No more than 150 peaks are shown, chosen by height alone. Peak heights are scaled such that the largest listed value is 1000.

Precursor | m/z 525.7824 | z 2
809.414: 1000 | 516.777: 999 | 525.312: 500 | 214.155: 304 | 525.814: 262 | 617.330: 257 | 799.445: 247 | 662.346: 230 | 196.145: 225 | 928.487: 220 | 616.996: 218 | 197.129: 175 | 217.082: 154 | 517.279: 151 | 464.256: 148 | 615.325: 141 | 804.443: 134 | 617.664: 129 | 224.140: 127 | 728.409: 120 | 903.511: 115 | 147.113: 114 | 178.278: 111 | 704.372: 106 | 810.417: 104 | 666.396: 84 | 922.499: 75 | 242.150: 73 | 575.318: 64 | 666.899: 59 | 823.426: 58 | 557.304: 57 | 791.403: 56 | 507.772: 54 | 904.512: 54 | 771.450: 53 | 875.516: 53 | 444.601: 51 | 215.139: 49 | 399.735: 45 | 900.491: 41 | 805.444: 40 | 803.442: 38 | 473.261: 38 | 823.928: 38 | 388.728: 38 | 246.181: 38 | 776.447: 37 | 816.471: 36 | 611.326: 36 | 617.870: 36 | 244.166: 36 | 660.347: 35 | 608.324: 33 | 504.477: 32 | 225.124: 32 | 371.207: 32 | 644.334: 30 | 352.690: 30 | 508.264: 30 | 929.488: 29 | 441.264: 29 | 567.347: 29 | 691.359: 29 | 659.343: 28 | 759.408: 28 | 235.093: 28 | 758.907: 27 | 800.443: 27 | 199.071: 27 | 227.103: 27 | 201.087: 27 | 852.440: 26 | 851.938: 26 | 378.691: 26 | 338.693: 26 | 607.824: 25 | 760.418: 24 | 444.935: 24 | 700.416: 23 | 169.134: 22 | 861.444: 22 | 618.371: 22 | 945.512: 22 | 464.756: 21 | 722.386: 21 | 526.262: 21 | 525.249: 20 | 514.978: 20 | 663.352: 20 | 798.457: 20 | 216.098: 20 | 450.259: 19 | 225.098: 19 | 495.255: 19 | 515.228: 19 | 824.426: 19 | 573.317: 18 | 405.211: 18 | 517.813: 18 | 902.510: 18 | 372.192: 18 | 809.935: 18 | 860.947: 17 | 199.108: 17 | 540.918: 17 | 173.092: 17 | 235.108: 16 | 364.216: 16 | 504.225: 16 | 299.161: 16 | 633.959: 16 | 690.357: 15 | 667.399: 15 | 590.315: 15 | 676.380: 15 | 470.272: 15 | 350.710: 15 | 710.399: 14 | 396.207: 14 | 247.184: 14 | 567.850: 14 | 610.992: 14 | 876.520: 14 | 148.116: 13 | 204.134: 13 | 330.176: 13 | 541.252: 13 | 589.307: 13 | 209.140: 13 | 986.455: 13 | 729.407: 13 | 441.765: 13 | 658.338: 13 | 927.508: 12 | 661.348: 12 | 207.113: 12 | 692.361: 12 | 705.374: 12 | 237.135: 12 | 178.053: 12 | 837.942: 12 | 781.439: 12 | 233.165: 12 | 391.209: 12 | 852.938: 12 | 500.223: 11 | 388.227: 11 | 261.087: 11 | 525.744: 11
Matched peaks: y2 +ES = 235.093, y5 +RLA = 575.318, y6 +S = 662.346, y7 +F = 809.414, y7²⁺ = 405.211, y8 +I = 922.499, b2 +QI = 242.150, b7 = 816.471, b8 +E = 945.512, b8²⁺ = 473.261, y2-H2O = 217.082, y5-H2O = 557.304, y6-H2O = 644.334, y7-H2O = 791.403, y7-H2O²⁺ = 396.207, b2-H2O = 224.140, b2-NH3 = 225.124, b3-H2O = 371.207, b3-NH3 = 372.192, b5-NH3 = 615.325, b6-NH3 = 728.409, b6-H2O²⁺ = 364.216, b7-H2O = 798.457, b7-NH3 = 799.445, b7-H2O²⁺ = 399.735, b8-H2O = 927.508, b8-NH3 = 928.487, b8-H2O²⁺ = 464.256, a2 = 214.155, parent-H2O²⁺ = 516.777, int. AE-CO = 173.092, int. AE = 201.087, int. FS-CO = 207.113, int. FS = 235.108, int. FSR = 391.209, int. RLAE = 470.272, b8-H2O²⁺+i = 464.756, parent-H2O²⁺+i = 517.279, y6+i = 663.352, b6-NH3+i = 729.407, b7-NH3+i = 800.443, y7+i = 810.417, b8-NH3+i = 929.488
Assignment: QIFSRLAES (confidence 0.99)
Monoisotopic mass: 1049.5506 Da | Error: -0.3 ppm | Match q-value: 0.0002 | From protein: Exosome complex component RRP40 (EXOSC3, Q9NQT5) | Location: 267-275 | Precursor neutral mass: 1049.550 Da
Likely also present: FGLRDTIVK, charge 2, m/z 524.81; its peaks: y1 = 147.113, y2 = 246.181, b5 = 589.307, b6 = 690.357, b7 = 803.442, b8 = 902.510

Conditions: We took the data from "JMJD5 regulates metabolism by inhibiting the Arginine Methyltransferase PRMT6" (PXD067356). The study covers Homo sapiens and Mus musculus. Sample conditions: genotype: JMJD5 wild type. Protein cleavage by trypsin. Spectra were recorded on Orbitrap Fusion Lumos using HCD fragmentation.